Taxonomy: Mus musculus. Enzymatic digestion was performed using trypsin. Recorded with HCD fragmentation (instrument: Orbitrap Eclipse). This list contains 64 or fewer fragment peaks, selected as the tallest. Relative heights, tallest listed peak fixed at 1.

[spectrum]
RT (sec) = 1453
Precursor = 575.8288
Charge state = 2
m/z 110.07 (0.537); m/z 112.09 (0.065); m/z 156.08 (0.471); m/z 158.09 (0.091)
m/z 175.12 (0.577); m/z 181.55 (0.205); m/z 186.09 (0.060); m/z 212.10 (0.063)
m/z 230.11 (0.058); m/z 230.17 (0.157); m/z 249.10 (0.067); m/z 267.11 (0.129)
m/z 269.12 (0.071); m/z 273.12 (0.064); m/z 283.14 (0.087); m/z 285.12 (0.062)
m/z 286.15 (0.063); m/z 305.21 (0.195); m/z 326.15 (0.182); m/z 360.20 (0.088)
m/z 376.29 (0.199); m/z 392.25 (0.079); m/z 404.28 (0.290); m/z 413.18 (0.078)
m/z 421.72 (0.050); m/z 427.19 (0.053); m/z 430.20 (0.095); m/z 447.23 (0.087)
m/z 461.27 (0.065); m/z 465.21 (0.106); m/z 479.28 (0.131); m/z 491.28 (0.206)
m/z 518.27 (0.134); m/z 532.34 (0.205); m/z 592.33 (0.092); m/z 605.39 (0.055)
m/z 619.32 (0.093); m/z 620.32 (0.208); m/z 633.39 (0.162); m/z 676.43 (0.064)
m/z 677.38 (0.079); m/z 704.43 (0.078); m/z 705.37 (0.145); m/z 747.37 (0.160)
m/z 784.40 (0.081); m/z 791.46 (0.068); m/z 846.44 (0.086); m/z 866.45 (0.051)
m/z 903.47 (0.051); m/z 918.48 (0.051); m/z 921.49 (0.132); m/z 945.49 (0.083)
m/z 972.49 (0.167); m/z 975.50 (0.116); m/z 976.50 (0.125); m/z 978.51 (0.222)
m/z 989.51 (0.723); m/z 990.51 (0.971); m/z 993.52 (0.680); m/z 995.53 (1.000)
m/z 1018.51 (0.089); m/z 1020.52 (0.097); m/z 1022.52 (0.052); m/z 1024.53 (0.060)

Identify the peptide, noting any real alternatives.
1) [+304.2071]-VQTASGQR - almost certain

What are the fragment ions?
- 175.12: y1
- 404.28: b1
- 532.34: b2
- 376.29: a1
- 305.21: whole tag
- 633.39: b3
- 747.37: y7
- 518.27: y5
- 430.20: y4-17
- 619.32: y6
- 158.09: y1-17
- 360.20: y3
- 447.23: y4
- 704.43: b4
- 791.46: b5
- 112.09: imm. R-17
- 676.43: a4
- 273.12: int(SGQ)
- 286.15: y2-17
- 605.39: a3

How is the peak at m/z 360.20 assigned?
The ion observed at m/z 360.20 is y3. It represents the last 3 residues (GQR), charge 1+.